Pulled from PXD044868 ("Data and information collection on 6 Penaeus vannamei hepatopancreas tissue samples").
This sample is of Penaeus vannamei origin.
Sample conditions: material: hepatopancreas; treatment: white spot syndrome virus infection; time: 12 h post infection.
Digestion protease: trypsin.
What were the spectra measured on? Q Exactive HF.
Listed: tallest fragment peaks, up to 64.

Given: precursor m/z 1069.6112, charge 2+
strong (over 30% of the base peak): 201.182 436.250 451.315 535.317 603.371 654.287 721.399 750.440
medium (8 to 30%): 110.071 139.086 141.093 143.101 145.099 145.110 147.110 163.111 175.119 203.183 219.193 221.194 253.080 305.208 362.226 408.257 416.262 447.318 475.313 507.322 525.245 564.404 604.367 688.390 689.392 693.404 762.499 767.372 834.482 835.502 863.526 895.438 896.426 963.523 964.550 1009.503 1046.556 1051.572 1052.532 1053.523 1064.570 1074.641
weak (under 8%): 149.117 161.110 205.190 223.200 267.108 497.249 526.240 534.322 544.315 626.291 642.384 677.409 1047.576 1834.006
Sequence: (+304.21)-MVWIETPTNPTLK(+304.21)
How sure: 0.99
Mods: an iTRAQ 8-plex tag on the N-terminus and an iTRAQ 8-plex tag on K13
Share of listed intensity explained: 35%
Backbone bonds with an ion: 9 of 12
Protein's organism: Penaeus vannamei
Precursor neutral mass: 2137.208 Da
Residues whose order the peaks leave open: P7-N9, P10-T11
What each peak is: 408.257 (a(1)); 436.250 (b(1)); 451.315 (y(1)); 507.322 (a(2)); 535.317 (b(2)); 564.404 (y(2)); 693.404 (a(3)); 721.399 (b(3)); 762.499 (y(4)); 834.482 (b(4)); 963.523 (b(5)); 1046.556 (b(6)-18); 1064.570 (b(6)); 1074.641 (y(7))